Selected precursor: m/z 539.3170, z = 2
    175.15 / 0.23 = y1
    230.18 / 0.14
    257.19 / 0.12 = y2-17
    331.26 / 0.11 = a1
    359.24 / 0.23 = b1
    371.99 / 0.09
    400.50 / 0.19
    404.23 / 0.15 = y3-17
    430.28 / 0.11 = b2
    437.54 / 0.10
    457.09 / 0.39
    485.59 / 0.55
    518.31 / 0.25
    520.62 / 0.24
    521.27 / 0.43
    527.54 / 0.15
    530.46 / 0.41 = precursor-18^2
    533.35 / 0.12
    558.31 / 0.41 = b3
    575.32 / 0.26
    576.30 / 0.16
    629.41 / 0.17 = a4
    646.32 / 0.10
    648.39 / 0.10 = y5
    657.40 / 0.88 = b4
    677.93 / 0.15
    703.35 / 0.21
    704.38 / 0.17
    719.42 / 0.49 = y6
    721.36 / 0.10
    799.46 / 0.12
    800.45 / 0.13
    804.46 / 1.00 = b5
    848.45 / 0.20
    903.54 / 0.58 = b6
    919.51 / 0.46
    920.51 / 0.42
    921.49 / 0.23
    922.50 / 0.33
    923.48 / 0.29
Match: (tmt)-EAQVFVR (prob. 99%)
Molecular formula: C46[13C]4H81N12[15N]O13
Monoisotopic mass: 1076.6181 Da
Precursor mass error: +1.2 ppm
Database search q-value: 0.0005
Source protein: Protein unc-13 homolog D (UNC13D, Q70J99)
Protein positions: 1066-1072
Taxon: Homo sapiens
Order taken from the database: none

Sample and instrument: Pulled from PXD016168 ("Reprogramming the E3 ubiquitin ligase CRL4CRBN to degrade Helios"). The sample is from Homo sapiens. Conditions of this sample: run type: fraction series; strain: Jurkat; material: cells; health: T-cell acute lymphoblastic leukemia cell line; time: 4 hours; tmt channels: vehicle (DMSO) x3, ALV1 1 µM, ALV2 1 µM; fraction: 2. Peptides were generated by digestion with trypsin. Instrument: Orbitrap Fusion Lumos (fragmentation by CID). Fragment masses are of low resolution, good to about 0.5 m/z.